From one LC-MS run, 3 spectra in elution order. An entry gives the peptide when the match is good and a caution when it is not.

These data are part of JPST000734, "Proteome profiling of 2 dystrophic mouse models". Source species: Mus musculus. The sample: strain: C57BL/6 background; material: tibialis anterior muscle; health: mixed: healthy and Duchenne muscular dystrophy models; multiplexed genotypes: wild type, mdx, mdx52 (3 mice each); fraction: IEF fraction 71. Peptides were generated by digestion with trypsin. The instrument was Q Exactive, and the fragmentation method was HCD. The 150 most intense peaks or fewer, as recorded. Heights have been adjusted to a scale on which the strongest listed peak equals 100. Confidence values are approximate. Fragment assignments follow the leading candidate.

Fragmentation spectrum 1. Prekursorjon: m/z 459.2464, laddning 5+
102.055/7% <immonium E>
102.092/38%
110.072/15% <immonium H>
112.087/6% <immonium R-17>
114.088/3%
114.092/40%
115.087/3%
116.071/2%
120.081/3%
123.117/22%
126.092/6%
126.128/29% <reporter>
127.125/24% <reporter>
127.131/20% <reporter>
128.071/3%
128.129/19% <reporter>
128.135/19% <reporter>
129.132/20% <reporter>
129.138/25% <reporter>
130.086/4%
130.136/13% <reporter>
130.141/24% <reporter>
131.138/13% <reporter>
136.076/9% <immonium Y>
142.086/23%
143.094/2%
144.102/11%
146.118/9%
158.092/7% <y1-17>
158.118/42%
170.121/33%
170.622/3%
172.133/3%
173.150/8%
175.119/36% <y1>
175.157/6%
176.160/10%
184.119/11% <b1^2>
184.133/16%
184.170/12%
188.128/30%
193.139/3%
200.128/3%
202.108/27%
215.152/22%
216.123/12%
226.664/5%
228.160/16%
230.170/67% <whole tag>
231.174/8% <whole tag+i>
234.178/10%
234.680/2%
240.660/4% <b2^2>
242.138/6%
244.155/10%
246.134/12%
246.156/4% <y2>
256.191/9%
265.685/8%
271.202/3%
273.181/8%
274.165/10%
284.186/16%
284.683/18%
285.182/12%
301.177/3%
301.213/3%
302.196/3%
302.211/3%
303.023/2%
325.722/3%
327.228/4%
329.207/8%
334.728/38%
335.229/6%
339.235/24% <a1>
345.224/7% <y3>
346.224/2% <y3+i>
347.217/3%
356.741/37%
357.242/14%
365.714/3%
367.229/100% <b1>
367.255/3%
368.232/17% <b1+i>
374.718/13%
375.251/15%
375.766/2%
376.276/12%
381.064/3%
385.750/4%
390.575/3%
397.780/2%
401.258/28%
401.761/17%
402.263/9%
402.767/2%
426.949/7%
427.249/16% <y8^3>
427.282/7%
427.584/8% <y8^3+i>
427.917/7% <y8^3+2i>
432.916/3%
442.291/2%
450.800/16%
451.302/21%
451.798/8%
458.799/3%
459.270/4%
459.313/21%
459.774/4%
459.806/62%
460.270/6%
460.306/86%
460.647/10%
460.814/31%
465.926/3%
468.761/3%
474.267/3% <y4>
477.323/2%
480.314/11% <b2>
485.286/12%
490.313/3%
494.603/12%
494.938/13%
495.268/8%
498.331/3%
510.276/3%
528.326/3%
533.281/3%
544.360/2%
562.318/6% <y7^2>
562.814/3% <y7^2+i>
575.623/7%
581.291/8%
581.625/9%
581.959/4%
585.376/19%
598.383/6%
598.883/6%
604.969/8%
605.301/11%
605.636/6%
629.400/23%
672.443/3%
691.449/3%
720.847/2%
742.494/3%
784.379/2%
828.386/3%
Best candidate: [+229.1629]-HITDEADRK[+229.1629]YEEVAR as its M+2 isotope 90%
Modified residues: a TMT 6/10/11-plex tag on the N-terminus and a TMT 6/10/11-plex tag on K9
Formula: C93[13C]8H162N26[15N]2O32
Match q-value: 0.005
Protein match: Tropomyosin alpha-4 chain (Tpm4, Q6IRU2)
Stretches of unproven order: T3-D7, K9-E11

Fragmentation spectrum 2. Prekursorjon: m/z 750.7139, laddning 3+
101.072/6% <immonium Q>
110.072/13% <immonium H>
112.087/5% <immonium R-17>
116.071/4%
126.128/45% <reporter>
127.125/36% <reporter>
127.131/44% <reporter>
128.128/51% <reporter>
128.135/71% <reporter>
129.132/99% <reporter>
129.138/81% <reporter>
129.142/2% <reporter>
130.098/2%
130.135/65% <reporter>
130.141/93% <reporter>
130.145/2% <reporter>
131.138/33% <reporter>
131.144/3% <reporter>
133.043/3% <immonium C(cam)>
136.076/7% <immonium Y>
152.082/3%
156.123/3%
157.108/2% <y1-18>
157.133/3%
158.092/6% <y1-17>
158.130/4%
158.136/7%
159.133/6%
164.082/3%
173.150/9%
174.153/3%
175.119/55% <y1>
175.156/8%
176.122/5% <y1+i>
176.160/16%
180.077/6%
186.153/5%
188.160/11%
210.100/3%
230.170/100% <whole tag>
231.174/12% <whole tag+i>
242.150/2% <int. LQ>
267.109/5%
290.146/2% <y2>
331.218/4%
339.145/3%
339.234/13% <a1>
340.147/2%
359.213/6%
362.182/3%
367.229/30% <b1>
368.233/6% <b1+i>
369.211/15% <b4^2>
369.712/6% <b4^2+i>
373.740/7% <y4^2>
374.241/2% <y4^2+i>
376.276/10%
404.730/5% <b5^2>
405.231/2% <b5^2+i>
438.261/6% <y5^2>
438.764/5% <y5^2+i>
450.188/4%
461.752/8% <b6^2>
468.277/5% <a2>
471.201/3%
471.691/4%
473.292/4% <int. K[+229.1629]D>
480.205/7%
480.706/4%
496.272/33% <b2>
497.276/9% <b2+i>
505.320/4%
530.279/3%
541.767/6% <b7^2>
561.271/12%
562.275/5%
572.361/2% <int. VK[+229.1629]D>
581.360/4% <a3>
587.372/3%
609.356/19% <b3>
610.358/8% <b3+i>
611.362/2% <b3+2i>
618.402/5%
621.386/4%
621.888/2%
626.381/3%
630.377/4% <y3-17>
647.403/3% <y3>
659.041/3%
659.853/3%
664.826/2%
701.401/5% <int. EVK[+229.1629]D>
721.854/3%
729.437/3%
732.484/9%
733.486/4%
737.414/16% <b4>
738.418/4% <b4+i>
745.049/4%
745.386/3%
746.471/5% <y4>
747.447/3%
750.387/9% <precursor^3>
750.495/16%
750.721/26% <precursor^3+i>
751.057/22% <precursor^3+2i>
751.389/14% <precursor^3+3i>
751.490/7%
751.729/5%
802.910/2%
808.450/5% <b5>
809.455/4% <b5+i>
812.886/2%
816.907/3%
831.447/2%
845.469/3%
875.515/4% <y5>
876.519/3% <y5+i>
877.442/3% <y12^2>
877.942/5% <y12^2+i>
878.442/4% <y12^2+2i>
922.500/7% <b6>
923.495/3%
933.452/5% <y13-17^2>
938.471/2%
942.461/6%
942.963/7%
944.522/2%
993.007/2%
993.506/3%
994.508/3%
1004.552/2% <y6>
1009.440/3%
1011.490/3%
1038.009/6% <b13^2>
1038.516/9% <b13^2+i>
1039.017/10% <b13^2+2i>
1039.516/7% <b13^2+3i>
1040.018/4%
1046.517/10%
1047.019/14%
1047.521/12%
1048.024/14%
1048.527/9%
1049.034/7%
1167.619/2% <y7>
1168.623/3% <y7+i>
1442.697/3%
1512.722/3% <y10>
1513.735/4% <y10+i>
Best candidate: [+229.1629]-HELQANC[+57.0215]YEEVK[+229.1629]DR as its M+1 isotope 25% / none of these 75%

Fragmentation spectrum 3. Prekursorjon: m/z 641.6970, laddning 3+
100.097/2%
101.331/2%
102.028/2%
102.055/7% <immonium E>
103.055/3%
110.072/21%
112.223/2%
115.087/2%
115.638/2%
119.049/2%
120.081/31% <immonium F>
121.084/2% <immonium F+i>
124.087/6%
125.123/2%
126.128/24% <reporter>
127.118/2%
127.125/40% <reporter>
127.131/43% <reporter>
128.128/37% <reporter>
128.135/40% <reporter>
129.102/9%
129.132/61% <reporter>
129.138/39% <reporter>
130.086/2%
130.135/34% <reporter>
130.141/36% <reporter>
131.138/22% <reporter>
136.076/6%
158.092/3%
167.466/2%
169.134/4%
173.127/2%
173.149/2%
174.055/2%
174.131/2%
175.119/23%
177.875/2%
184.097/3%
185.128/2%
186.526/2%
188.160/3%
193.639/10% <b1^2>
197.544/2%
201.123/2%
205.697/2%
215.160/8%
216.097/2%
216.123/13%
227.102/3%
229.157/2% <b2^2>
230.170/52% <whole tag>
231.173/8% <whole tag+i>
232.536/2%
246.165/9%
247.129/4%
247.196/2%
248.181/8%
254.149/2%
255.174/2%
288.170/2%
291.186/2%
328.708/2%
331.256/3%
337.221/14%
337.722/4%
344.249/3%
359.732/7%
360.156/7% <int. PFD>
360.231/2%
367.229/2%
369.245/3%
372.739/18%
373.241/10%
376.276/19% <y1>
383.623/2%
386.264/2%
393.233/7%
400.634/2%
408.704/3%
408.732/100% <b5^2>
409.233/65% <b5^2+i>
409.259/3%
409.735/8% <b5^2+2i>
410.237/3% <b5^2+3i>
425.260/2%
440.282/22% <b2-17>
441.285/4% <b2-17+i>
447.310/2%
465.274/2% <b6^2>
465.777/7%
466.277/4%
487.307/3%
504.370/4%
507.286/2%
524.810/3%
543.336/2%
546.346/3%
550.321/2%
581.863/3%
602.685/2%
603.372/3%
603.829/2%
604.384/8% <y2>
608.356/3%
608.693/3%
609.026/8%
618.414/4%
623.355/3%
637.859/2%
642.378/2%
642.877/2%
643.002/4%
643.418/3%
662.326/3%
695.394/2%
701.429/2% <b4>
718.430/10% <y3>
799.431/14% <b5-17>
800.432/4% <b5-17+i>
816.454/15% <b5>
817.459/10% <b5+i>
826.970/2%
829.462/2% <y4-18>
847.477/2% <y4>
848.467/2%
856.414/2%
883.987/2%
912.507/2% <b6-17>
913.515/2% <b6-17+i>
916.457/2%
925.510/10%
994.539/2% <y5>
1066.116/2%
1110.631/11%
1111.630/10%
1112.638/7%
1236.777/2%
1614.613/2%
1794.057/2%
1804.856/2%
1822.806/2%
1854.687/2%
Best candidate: [+229.1629]-RAPFDLFENK[+100.0160]K[+229.1629] 90%
Modified residues: a TMT 6/10/11-plex tag on the N-terminus, succinylation on K10 and a TMT 6/10/11-plex tag on K11
Formula: C83[13C]8H141N19[15N]2O24
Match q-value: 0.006
Protein match: Heat shock protein HSP 90-beta (Hsp90ab1, P11499)
Stretches of unproven order: P3-F4